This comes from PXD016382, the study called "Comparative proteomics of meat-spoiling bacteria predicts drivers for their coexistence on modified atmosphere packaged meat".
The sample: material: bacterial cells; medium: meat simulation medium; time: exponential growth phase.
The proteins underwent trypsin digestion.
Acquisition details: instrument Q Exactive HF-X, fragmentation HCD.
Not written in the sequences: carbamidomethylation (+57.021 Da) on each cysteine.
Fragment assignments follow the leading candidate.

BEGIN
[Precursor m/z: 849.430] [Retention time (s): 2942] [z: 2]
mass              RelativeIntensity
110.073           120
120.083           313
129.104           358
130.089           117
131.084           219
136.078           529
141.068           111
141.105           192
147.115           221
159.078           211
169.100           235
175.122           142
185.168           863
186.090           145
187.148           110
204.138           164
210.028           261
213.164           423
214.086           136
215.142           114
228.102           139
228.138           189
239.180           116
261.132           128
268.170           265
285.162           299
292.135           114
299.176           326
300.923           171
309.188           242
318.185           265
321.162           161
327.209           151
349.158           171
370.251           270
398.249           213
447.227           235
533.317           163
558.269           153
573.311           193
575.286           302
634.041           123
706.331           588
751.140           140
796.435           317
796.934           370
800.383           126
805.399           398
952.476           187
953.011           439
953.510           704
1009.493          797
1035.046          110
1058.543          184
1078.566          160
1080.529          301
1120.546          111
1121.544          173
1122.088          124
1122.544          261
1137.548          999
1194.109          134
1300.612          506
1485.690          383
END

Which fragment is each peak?
147.115	y1
204.138	y2
318.185	y3
447.227	y4
575.286	y5
706.331	y6
805.399	y7
952.476	y8
1009.493	y9
1080.529	y10
1137.548	y11
1300.612	y12
1485.690	y15
213.164	b2
327.209	b4
398.249	b5
129.104	y1-H2O
130.089	y1-NH3
185.168	a2
370.251	a5
186.090	GGA internal
228.138	LGG internal
292.135	GAY internal
299.176	LGGA internal
349.158	GGAY internal
120.083	imm. F
136.078	imm. Y

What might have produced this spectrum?
VLGGAYGAGFVMQENGK
Confidence: very strong

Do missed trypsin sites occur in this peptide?
No site was missed.